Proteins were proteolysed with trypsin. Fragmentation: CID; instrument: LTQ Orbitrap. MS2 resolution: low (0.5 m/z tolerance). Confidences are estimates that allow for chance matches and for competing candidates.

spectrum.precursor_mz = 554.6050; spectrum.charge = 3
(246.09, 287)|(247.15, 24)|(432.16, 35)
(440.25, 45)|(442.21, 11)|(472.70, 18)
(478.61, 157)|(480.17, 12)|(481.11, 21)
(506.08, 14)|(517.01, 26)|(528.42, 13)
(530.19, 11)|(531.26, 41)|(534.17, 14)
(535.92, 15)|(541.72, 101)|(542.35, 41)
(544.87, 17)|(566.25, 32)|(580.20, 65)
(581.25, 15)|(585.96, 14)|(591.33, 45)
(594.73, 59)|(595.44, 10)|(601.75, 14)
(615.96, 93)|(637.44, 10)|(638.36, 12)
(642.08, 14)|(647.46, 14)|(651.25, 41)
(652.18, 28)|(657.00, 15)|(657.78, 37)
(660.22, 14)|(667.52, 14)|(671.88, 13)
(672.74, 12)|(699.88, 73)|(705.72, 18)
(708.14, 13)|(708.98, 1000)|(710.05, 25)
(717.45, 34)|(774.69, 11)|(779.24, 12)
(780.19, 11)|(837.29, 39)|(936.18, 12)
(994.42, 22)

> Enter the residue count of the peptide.
Length: 17 residues.

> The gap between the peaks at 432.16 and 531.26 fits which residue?
A difference of 99.10 is observed; it matches valine (V), residue mass 99.07.

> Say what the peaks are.
246.09 y2 | 432.16 y4 | 478.61 y15³⁺ | 481.11 b4 | 531.26 y5 | 541.72 y12²⁺ | 566.25 b12²⁺ | 580.20 b5 | 581.25 b5 iso1 | 591.33 y13²⁺ | 615.96 b13²⁺ | 699.88 b15-H2O²⁺ | 708.98 b15²⁺ | 717.45 y15²⁺ | 994.42 b11

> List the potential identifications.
{"IDDHVGAASAGHVADAR": 0.99}

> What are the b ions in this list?
b4, b5, b11, b12, b13 and b15.

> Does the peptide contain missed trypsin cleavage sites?
It has none.

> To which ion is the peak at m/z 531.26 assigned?
m/z 531.26 corresponds to y5, i.e. the last 5 residues (VADAR), charge 1+.